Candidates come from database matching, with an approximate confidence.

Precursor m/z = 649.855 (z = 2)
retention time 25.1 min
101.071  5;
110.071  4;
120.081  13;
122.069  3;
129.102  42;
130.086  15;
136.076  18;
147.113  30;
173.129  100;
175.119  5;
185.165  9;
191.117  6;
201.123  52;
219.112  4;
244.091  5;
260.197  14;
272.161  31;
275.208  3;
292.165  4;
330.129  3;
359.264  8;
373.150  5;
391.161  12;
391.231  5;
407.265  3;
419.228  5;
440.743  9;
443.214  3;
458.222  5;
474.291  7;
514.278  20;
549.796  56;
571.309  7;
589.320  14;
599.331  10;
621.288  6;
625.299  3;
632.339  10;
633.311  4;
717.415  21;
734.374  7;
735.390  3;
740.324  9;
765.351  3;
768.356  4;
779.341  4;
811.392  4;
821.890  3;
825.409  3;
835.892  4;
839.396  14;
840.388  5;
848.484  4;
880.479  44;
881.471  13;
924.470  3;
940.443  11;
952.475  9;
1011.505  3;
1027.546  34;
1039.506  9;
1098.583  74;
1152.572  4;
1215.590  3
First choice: TVAFYKDDVLK
Posterior probability: 0.99
Mods: none
Chemical formula: C61H95N13O18
Explained intensity: 79%
Bonds covered: 10 of 10
Protein match: Glutaryl-7-aminocephalosporanic-acid acylase (Celly_0876, F0RD21)
Protein positions: 705-715
Species: Cellulophaga lytica
Precursor neutral mass: 1297.695 Da
Residues whose order the peaks leave open: none
Ion assignments: 147.113 = y1, 260.197 = y2, 359.264 = y3, 474.291 = y4, 589.320 = y5, 717.415 = y6, 880.479 = y7, 440.743 = y7^2+, 1027.546 = y8, 514.278 = y8^2+, 1098.583 = y9, 549.796 = y9^2+, 599.331 = y10^2+, 201.123 = b2, 272.161 = b3, 419.228 = b4, 825.409 = b7, 940.443 = b8, 1039.506 = b9, 129.102 = y1-H2O, 130.086 = y1-NH3, 571.309 = y5-H2O, 173.129 = a2, 391.231 = a4, 191.117 = int. AF-CO, 219.112 = int. AF, 292.165 = int. YK, 330.129 = int. DDV, 443.214 = int. DDVL, 458.222 = int. KDDV, 120.081 = immonium F, 136.076 = immonium Y

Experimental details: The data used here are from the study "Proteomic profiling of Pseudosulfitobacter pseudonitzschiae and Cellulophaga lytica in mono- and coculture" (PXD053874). The study covers Cellulophaga lytica and Pseudosulfitobacter pseudonitzschiae. Experimental condition: material: cells from agar colonies; medium: RMAR agar (1.2% agar). Proteolysis was carried out with trypsin. Spectra were recorded on Orbitrap Exploris 480 using HCD fragmentation.